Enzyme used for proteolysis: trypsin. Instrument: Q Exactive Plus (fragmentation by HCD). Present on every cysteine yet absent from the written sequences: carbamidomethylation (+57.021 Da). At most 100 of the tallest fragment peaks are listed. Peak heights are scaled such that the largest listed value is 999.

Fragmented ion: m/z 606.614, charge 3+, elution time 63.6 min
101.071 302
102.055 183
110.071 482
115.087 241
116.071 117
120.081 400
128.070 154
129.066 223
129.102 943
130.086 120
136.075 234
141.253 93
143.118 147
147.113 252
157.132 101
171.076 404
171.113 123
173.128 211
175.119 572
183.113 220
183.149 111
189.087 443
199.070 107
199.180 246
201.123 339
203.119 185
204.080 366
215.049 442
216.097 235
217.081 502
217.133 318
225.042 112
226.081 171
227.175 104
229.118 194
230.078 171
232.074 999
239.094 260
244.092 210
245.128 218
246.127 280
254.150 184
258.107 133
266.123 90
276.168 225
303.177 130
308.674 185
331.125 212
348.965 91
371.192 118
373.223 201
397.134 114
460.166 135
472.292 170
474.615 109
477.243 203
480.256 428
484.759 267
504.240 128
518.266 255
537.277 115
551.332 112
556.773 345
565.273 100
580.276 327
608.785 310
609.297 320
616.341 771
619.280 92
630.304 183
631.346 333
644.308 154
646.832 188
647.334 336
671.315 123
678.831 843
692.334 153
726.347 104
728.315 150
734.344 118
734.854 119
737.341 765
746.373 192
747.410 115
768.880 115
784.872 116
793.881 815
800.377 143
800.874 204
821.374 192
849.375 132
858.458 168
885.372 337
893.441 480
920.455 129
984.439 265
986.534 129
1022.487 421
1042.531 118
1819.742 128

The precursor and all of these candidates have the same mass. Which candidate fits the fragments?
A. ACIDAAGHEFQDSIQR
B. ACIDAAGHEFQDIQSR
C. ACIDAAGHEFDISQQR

Choice C, ACIDAAGHEFDISQQR. b and y ions matched: 11 for A, 10 for B and 13 for C.

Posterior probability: 99%
Ion assignments: imm. Q 101.071 | imm. E 102.055 | imm. H 110.071 | imm. F 120.081 | y1 175.119 | a2 204.080 | b2 232.074 | internal-DAA 258.107 | internal-AGH 266.123 | y2 303.177 | internal-IDAA 371.192 | y4 518.266 | y9^2 580.276 | y10^2 608.785 | y5 631.346 | y11^2 644.308 | y12-17^2 671.315 | y13^2 737.341 | y6 746.373 | y14-18^2 784.872 | y14^2 793.881 | y7 893.441 | y8 1022.487